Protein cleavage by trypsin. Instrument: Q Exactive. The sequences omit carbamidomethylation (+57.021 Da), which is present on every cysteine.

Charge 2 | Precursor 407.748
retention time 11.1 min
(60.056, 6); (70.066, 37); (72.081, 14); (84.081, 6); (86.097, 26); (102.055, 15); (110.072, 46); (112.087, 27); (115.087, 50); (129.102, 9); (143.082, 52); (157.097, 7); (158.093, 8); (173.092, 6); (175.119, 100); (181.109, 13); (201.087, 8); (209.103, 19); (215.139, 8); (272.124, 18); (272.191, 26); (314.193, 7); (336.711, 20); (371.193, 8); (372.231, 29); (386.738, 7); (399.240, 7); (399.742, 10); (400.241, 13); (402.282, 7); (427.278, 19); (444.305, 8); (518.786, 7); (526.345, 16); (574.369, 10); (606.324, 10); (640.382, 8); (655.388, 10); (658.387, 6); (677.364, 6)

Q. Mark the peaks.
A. 72.08 is imm(V), 86.10 is imm(L/I), 102.06 is imm(E), 112.09 is imm(R-NH3), 115.09 is a2, 143.08 is b2, 158.09 is y1-NH3, 173.09 is int(AE-CO), 175.12 is y1, 201.09 is int(AE), 272.12 is b3, 272.19 is y4 2+, 314.19 is y2-NH3, 336.71 is y5 2+, 371.19 is b4, 372.23 is y6 2+, 399.24 is parent-NH3 2+, 427.28 is y3-NH3, 444.31 is y3, 526.35 is y4-NH3, 640.38 is b6, 655.39 is y5-NH3

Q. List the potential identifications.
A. AAEVLRR
Match probability: 90%
Alternative assignments: AAEVIRR 10%
I/L variants: identical fragment masses.